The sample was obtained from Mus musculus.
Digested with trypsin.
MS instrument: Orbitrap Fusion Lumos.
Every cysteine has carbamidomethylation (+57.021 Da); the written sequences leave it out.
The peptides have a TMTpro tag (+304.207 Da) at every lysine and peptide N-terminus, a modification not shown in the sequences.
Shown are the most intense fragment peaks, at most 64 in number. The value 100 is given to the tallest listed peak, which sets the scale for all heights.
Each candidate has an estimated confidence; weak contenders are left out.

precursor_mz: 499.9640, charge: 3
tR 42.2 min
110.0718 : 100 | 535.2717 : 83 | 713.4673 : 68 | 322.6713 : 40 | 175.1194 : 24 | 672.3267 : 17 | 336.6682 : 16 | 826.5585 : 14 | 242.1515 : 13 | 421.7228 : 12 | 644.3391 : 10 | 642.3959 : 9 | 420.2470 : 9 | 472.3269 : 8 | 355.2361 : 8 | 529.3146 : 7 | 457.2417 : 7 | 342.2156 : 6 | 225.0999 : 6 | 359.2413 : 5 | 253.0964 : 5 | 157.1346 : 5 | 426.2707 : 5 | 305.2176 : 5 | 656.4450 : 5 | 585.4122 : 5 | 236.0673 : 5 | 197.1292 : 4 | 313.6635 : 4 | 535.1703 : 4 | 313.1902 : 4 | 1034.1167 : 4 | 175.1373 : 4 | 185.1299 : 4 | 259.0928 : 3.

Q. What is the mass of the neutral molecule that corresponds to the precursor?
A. 1496.870 Da. Working: subtract the proton mass 1.00728 from the m/z, then multiply by 3.

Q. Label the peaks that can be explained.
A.
175.1194,y1 +R
359.2413,y3 +AL
472.3269,y4 +L
585.4122,y5 +L
656.4450,y6 +A
713.4673,y7 +G
826.5585,y8 +I
420.2470,b1 +D
535.2717,b2 +D
672.3267,b3 +H
336.6682,b3++
421.7228,b5++ +IG
457.2417,b6++ +A
342.2156,y3-NH3
644.3391,a3
157.1346,internal-AL-CO
185.1299,internal-AL
225.0999,internal-DH-CO
242.1515,internal-IGA
253.0964,internal-DH
355.2361,internal-IGAL
110.0718,imm. H
305.2176,intact tag

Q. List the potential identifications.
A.
1. DDHIGALLALR, probability 0.99

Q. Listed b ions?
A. b1, b2, b3, b5 and b6.